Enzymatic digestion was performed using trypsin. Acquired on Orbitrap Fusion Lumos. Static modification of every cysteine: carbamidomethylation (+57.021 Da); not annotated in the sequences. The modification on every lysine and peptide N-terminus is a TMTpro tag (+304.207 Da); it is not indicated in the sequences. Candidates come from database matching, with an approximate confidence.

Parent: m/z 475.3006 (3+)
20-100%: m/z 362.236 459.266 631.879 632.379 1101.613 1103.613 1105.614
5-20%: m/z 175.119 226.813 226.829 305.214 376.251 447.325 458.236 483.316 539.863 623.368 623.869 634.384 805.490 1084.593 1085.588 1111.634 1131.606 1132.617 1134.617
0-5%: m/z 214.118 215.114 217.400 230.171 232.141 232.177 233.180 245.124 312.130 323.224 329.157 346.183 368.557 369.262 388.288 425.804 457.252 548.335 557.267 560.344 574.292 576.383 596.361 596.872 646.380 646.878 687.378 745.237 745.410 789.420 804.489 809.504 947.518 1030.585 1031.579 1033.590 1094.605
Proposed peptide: KLDLNGR
Confidence: 0.99
Could also be: none close
Modifications: only the fixed ones | Formula: C50[13C]14H112N14[15N]4O17 | Calculated monoisotopic mass: 1422.8804 Da | Error: -0.3 ppm | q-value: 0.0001 | Observed mass: 1422.880 Da
Assigned peaks:
175.119	y1
232.141	y2
346.183	y3
459.266	y4
574.292	y5
687.378	y6
369.262	b1^2
425.804	b2^2
483.316	b3^2
539.863	b4^2
215.114	y2-NH3
329.157	y3-NH3
557.267	y5-NH3
305.214	cleaved tag